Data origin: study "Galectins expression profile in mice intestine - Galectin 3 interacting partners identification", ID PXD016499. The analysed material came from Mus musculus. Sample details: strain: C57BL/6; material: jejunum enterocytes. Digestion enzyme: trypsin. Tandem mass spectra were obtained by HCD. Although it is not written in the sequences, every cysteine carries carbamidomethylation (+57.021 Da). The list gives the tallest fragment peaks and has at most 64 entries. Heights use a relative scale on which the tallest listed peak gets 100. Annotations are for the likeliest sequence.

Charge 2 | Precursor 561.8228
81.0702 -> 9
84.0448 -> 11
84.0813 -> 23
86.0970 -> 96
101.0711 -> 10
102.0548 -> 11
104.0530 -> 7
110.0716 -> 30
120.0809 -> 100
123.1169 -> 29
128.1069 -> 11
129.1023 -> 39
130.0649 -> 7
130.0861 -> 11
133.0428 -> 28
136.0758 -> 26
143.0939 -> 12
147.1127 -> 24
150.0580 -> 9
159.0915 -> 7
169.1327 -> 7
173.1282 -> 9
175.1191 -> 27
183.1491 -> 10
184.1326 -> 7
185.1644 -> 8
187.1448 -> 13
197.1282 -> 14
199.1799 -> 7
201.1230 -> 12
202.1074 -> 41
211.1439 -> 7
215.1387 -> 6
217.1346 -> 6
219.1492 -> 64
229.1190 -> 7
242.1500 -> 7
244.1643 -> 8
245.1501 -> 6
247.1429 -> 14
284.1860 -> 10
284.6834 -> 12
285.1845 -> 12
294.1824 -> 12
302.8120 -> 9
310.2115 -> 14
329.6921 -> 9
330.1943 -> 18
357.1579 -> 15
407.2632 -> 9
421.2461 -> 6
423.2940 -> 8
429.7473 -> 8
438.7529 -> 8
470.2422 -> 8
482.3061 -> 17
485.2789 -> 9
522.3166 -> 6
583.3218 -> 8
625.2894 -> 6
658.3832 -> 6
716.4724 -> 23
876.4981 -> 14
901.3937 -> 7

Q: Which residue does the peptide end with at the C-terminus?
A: K, that is, lysine.

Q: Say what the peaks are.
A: 147.1127 y1 +K | 294.1824 y2 +F | 407.2632 y3 +L | 310.2115 y5++ +VI | 716.4724 y6 +P | 876.4981 y7 +C | 438.7529 y7++ | 247.1429 b2 +FV | 129.1023 y1-H2O | 130.0861 y1-NH3 | 219.1492 a2 | 357.1579 VCP internal | 423.2940 PVIL internal | 470.2422 CPVI internal | 84.0813 immonium K-NH3 | 86.0970 immonium L/I | 120.0809 immonium F | 133.0428 immonium C(cam)

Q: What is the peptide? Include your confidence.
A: FVCPVILFK, 0.99

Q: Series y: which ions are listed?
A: y1, y2, y3, y5, y6 and y7.

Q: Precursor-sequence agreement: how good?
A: Calc. m/z 561.8226, error +0.3 ppm.

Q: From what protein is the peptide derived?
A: Phosphatidylinositol-3,5-bisphosphate 3-phosphatase MTMR14 (Mtmr14, Q8VEL2), residues 128 to 136.